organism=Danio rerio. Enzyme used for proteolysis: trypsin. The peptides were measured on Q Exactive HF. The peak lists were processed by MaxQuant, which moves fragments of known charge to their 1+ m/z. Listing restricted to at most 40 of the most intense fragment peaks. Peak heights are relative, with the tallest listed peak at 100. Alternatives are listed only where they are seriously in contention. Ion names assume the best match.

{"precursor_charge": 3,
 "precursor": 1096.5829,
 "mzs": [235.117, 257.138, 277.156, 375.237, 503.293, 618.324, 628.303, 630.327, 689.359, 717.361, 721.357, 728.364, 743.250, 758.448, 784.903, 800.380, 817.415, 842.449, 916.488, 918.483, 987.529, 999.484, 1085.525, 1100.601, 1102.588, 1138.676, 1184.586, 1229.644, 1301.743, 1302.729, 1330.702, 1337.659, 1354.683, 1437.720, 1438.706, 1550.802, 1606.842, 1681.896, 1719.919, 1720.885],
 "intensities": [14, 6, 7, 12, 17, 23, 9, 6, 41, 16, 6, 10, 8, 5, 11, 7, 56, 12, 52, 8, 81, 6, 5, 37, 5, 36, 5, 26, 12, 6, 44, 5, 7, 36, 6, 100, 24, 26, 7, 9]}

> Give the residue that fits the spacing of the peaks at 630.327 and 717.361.
Gap of 87.034 observed, consistent with residue mass 87.032 for serine (S).

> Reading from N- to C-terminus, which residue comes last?
Residue: arginine (R).

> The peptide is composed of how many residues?
It has 31 residues.

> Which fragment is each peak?
375.237: y3 +SLR; 503.293: y4 +Q; 618.324: y5 +D; 689.359: y6 +A; 817.415: y7 +Q; 916.488: y8 +V; 987.529: y9 +A; 1100.601: y10 +L; 1229.644: y11 +E; 1330.702: y12 +T; 1606.842: y14 +YI; 1719.919: y15 +I; 630.327: b6; 717.361: b7 +S; 999.484: b10 +PGQ; 1184.586: b12 +NA; 1354.683: b14 +AV; 1681.896: b17 +TII; 800.380: y7-NH3; 1337.659: b14-NH3; 1437.720: b15-H2O; 1438.706: b15-NH3; 1550.802: b16-H2O; 277.156: internal IY

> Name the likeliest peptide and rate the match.
LSVGC(+57.02)LSPGQNAAVTIIYITELAVQADQSLR
Chance of being right: 0.99